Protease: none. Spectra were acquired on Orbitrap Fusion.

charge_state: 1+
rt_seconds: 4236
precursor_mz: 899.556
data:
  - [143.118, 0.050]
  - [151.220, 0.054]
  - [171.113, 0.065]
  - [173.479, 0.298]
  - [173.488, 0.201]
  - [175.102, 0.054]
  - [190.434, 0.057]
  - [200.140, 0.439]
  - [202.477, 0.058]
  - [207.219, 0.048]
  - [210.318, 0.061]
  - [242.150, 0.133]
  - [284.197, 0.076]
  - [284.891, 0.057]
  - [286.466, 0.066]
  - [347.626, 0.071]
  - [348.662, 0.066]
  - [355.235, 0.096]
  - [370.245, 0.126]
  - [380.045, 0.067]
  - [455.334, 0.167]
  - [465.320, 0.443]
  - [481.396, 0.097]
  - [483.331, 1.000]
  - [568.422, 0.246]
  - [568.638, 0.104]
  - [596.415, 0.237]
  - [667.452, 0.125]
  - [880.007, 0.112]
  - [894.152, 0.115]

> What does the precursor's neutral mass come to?
Subtract 1.00728 from the m/z and multiply the result by 1: 898.549 Da.

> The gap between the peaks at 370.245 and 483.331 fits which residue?
Observed 113.086, residue mass 113.084, matched to leucine or isoleucine (L/I).

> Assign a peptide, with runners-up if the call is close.
GLAKLIADV, probability 98%

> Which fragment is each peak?
171.113: b2; 242.150: b3; 370.245: b4; 483.331: b5; 596.415: b6; 667.452: b7; 465.320: b5-H2O; 143.118: a2; 455.334: a5; 568.422: a6; 200.140: int(AK)